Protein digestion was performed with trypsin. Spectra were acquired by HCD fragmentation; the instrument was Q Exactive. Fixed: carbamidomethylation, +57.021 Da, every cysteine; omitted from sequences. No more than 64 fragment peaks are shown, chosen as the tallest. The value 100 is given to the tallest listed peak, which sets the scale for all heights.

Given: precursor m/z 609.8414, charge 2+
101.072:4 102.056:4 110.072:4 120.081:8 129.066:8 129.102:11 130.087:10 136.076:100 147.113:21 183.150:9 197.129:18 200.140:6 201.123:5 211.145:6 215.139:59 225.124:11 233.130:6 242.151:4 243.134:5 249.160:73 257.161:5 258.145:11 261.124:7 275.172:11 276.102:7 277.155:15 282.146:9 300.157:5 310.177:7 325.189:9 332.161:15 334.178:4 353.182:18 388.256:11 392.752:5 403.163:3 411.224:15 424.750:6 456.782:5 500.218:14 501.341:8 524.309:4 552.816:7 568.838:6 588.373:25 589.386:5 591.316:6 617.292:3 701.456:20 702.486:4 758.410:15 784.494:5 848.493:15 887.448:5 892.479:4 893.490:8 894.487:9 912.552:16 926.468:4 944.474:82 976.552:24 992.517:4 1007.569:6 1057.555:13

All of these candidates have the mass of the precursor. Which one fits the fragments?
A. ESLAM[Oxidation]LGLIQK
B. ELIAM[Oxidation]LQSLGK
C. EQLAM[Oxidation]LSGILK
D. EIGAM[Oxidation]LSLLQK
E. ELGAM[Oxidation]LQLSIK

D, namely EIGAM[Oxidation]LSLLQK. Matched b and y ions by option: 4 for A, 3 for B, 3 for C, 11 for D and 8 for E.

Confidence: 99%
Ion assignments:
y1+: 147.113
y2+: 275.172
y3+: 388.256
y4+: 501.341
y5+: 588.373
y6+: 701.456
y7+: 848.493
y7++: 424.750
y9+: 976.552
b2+: 243.134
b3+: 300.157
y1-H2O+: 129.102
y1-NH3+: 130.087
y2-H2O+: 257.161
y2-NH3+: 258.145
y7-CH4SO+: 784.494
y7-CH4SO++: 392.752
y9-CH4SO+: 912.552
b2-H2O+: 225.124
b3-H2O+: 282.146
b4-H2O+: 353.182
b5-H2O+: 500.218
a1+: 102.056
a2+: 215.139
internal IGA: 242.151
internal GAM[Oxidation]: 276.102
immonium Q: 101.072